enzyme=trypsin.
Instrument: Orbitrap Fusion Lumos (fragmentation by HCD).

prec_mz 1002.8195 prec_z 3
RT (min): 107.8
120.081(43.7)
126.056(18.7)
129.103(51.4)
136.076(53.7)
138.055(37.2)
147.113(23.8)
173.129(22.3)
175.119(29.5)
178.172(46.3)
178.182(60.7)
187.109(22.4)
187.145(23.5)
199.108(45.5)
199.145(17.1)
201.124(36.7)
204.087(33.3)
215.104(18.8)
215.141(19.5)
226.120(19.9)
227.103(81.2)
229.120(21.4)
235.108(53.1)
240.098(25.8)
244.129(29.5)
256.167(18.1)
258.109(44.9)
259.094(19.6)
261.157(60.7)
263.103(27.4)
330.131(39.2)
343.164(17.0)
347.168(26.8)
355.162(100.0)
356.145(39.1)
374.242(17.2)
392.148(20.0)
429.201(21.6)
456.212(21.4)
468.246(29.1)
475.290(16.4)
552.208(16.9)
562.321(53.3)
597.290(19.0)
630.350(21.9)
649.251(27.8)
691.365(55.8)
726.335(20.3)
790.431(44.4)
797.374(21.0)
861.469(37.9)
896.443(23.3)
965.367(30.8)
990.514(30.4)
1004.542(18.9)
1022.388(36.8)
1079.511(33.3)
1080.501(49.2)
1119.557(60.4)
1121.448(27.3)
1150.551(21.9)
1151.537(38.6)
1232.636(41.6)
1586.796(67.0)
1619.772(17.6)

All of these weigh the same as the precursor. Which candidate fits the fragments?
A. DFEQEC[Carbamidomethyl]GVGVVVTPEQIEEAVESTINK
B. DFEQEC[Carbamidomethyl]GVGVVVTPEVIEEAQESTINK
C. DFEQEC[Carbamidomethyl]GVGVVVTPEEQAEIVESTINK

DFEQEC[Carbamidomethyl]GVGVVVTPEQIEEAVESTINK, choice A. The matched b and y ions number 18 for A, 13 for B and 14 for C.

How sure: very high, 99%
Labelled peaks: immonium F 120.081; y1-H2O+ 129.103; y1+ 147.113; a2+ 235.108; y2-NH3+ 244.129; int(VGV) 256.167; y2+ 261.157; b2+ 263.103; int(EEA) 330.131; int(PEQ) 355.162; y3+ 374.242; b3+ 392.148; int(EEAV) 429.201; int(TPEQ) 456.212; int(PEQI) 468.246; y4+ 475.290; y5+ 562.321; int(PEQIE) 597.290; b5+ 649.251; y6+ 691.365; int(PEQIEE) 726.335; y7+ 790.431; y8+ 861.469; b8+ 965.367; y9+ 990.514; b9+ 1022.388; y10+ 1119.557; b10+ 1121.448; y11+ 1232.636; y14+ 1586.796